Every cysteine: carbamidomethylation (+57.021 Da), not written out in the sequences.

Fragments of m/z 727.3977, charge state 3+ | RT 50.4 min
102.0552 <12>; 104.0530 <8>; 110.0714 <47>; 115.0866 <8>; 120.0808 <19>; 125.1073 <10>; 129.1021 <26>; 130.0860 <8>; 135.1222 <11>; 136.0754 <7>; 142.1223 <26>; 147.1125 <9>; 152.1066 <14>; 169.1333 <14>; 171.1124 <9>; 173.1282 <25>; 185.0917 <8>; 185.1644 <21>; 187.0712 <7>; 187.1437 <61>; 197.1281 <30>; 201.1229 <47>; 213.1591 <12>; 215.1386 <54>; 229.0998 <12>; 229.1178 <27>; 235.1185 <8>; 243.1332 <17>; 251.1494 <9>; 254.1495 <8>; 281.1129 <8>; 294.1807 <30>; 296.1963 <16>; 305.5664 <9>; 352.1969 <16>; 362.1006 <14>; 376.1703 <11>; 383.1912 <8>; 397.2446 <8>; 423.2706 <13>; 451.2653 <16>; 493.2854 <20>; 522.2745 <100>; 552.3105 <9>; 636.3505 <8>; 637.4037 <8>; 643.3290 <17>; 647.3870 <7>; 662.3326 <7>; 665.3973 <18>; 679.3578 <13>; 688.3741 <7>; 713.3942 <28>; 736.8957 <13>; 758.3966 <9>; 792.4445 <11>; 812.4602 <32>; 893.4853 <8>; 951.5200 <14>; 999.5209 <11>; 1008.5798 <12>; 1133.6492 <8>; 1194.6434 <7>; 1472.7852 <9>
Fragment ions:
* 102.0552 = immonium E
* 104.0530 = immonium M
* 110.0714 = immonium H
* 120.0808 = immonium F
* 129.1021 = y1-18
* 130.0860 = y1-17
* 147.1125 = y1
* 173.1282 = int(TV-28)
* 187.1437 = a2
* 197.1281 = b2-18
* 201.1229 = int(TV)
* 215.1386 = b2
* 229.0998 = int(PM)
* 235.1185 = int(HP)
* 251.1494 = int(LH)
* 294.1807 = y2
* 296.1963 = b3-18
* 352.1969 = int(TLH)
* 376.1703 = int(PMF)
* 397.2446 = b4-18
* 451.2653 = int(VTLH)
* 522.2745 = y4
* 637.4037 = a6
* 643.3290 = int(PTETTL)
* 647.3870 = b6-18
* 662.3326 = y5-17
* 665.3973 = b6
* 679.3578 = y5
* 758.3966 = y13(2+)
* 792.4445 = y6
* 893.4853 = y7
Shortlist: {"LTVTLHPPPTETTLR[+0.9840]PMFK": "40%", "something else": "60%"}

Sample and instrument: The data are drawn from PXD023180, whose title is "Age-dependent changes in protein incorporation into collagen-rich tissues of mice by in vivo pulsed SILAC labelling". Sample organism: Mus musculus. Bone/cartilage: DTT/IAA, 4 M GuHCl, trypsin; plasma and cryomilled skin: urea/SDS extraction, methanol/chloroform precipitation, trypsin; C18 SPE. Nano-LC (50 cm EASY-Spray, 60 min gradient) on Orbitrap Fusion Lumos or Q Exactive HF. The sample: treatment: pulsed SILAC heavy lysine diet. The protein sample was treated with trypsin for digestion. Dissociation method: HCD.